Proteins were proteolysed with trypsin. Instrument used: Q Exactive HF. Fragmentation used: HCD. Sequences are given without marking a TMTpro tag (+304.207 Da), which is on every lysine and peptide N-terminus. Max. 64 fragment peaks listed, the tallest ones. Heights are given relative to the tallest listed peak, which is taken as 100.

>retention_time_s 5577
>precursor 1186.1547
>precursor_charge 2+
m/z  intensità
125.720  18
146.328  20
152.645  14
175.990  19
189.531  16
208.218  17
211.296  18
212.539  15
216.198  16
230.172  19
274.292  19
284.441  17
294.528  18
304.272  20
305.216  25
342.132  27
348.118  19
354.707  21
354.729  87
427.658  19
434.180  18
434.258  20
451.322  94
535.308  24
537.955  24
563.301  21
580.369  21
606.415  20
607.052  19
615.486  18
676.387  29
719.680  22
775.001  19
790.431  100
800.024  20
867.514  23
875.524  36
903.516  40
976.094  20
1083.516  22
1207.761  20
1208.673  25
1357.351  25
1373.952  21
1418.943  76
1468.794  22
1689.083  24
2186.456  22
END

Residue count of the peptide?
Length: 16 residues.

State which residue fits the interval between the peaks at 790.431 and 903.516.
Taking the difference yields 113.085, in agreement with leucine or isoleucine (L/I), residue mass 113.084.

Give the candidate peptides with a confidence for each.
  EELGGLPEDFLSSLEK, probability 99%

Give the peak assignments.
y_1 +K: 451.322
y_2 +E: 580.369
y_5 +SSL: 867.514
y_10: 1468.794
b_1 +E: 434.258
b_2 +E: 563.301
b_3 +L: 676.387
b_5 +GG: 790.431
b_6 +L: 903.516
a_2: 535.308
a_6: 875.524
internal-PED: 342.132
cleaved tag: 305.216

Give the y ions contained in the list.
y1, y2, y5 and y10.

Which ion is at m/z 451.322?
That's y_1 at m/z 451.322, in other words the last residue (K), charge 1+.

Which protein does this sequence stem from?
Thimet oligopeptidase (Thop1, Q8C1A5), residues 194 to 209.